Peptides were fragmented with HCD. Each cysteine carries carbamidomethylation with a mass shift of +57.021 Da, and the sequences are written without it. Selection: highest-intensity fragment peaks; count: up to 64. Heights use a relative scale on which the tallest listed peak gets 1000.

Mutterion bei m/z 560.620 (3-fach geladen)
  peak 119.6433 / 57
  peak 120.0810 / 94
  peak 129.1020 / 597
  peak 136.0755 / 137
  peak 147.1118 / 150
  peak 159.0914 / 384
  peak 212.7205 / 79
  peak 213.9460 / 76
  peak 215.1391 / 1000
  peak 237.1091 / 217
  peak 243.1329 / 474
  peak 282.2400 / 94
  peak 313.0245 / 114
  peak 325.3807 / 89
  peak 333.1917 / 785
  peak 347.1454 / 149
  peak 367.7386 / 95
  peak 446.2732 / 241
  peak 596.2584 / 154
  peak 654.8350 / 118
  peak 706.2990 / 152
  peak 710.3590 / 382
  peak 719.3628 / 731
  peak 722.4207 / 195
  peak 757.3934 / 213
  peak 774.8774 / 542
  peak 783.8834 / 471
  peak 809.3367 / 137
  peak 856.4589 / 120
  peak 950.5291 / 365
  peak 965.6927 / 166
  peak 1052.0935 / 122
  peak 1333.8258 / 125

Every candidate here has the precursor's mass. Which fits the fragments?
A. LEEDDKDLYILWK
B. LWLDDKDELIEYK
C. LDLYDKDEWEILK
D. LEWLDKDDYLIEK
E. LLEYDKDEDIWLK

It's A: LEEDDKDLYILWK.

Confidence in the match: near certain
Fragment ions:
129.1020	y1-H2O
136.0755	Imm-Y
147.1118	y1
159.0914	Imm-W
215.1391	a2
243.1329	b2
333.1917	y2
446.2732	y3
654.8350	y10++
710.3590	y11-H2O++
719.3628	y11++
722.4207	y5
774.8774	y12-H2O++
783.8834	y12++
950.5291	y7